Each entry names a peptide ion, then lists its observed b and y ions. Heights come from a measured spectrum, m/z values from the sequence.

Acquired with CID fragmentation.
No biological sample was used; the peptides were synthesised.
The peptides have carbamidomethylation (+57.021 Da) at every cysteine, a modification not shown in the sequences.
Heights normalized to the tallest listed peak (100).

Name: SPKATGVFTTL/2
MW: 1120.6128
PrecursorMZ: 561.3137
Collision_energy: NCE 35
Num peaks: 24
185.092 2 b_2
233.150 40 y_2
243.140 1 b_5++
313.187 7 b_3
321.184 1 b_7++
334.197 14 y_3
384.224 5 b_4
394.719 5 b_8++
445.243 34 b_9++
469.271 10 y_9++
481.266 69 y_4
485.272 16 b_5
495.766 53 b_10++
517.798 5 y_10++
580.334 2 y_5
637.356 7 y_6
641.362 100 b_7
738.403 3 y_7
788.430 51 b_8
809.440 8 y_8
889.478 63 b_9
937.535 2 y_9
990.525 8 b_10
1034.588 1 y_10

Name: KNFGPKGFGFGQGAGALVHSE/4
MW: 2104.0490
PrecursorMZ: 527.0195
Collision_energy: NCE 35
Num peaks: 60
148.060 1 y_1
224.121 1 b_4++
235.092 6 y_2
236.114 1 y_4++
243.145 1 b_2
243.806 1 b_7+++
272.648 1 b_5++
292.656 9 y_5++
292.829 9 b_8+++
328.174 4 y_6++
336.695 1 b_6++
356.685 8 y_7++
365.206 1 b_7++
372.151 17 y_3
379.866 5 b_11+++
390.214 1 b_3
392.203 6 y_8++
420.714 11 y_9++
422.552 13 b_12+++
441.560 65 b_13+++
447.235 1 b_4
465.239 90 b_14+++
467.251 3 b_9++
471.220 69 y_4
484.246 39 b_15+++
484.743 39 y_10++
513.254 5 y_11++
521.263 1 y_16+++
540.785 11 b_10++
545.619 58 b_17+++
569.296 8 b_11++
572.622 1 y_18+++
578.642 27 b_18+++
584.304 35 y_5
615.299 2 y_13++
621.644 4 y_19+++
624.329 1 b_19+++
633.325 16 b_12++
653.339 14 b_20+++
655.341 15 y_6
659.659 7 y_20+++
661.836 93 b_13++
688.833 3 y_14++
697.354 31 b_14++
712.362 65 y_7
717.344 9 y_15++
725.865 54 b_15++
729.404 1 b_7
761.383 100 b_16++
783.400 5 y_8
817.926 11 b_17++
829.918 1 y_17++
840.421 8 y_9
858.429 1 y_18++
867.460 1 b_18++
876.473 1 b_8
933.494 1 b_9
968.480 1 y_10
1025.501 1 y_11
1172.569 1 y_12

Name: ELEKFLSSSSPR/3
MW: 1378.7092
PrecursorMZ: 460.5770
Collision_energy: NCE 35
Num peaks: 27
175.119 10 y_1
180.106 1 y_3++
223.622 7 y_4++
243.134 7 b_2
267.138 46 y_5++
272.172 25 y_2
310.654 69 y_6++
359.204 65 y_3
367.196 7 y_7++
380.716 7 b_6++
424.232 8 b_7++
440.730 31 y_8++
446.236 100 y_4
500.271 2 b_4
504.777 39 y_9++
511.264 4 b_9++
533.268 81 y_5
554.780 2 b_10++
569.299 47 y_10++
603.306 3 b_11++
620.300 89 y_6
625.841 2 y_11++
647.340 3 b_5
733.384 4 y_7
760.424 4 b_6
847.456 3 b_7
934.488 1 b_8